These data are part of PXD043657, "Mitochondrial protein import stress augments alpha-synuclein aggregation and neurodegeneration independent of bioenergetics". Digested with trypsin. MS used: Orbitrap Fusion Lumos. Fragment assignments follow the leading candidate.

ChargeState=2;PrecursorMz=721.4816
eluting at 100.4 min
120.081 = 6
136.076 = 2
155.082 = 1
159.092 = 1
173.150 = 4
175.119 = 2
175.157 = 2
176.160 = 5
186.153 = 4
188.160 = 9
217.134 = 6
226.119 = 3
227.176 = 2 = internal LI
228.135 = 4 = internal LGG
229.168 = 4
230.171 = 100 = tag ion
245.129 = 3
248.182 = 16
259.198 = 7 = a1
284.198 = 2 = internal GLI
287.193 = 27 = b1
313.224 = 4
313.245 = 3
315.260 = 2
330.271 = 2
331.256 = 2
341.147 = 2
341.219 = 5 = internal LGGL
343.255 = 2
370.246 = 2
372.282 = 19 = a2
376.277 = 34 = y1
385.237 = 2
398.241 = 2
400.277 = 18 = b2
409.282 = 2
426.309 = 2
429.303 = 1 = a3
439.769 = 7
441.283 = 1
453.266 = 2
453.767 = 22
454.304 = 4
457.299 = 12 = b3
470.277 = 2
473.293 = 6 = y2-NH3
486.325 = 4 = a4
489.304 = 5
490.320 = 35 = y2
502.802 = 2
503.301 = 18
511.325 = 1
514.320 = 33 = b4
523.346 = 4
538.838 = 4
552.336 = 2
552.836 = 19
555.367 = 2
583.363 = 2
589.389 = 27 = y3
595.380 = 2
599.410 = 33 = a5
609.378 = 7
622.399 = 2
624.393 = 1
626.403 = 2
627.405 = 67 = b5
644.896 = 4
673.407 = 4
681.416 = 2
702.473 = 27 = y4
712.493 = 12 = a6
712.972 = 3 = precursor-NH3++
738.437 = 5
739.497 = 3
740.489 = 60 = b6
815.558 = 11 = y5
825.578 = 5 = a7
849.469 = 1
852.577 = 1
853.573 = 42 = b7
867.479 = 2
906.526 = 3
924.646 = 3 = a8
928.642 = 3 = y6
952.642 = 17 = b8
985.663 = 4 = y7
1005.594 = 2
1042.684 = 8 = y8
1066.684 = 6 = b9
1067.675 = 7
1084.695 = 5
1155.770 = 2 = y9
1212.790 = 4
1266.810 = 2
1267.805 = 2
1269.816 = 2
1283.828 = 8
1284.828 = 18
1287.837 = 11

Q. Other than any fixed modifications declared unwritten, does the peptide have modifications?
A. The answer is yes: a TMT 6/10/11-plex tag on the N-terminus and a TMT 6/10/11-plex tag on K10.

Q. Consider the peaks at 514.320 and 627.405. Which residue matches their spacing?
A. The gap amounts to 113.085; the matching residue is leucine or isoleucine (L/I) at residue mass 113.084.

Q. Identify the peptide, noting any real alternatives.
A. [TMT6plex]-GLGGLILVNK[TMT6plex], 99%

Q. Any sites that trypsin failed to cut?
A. No site was missed.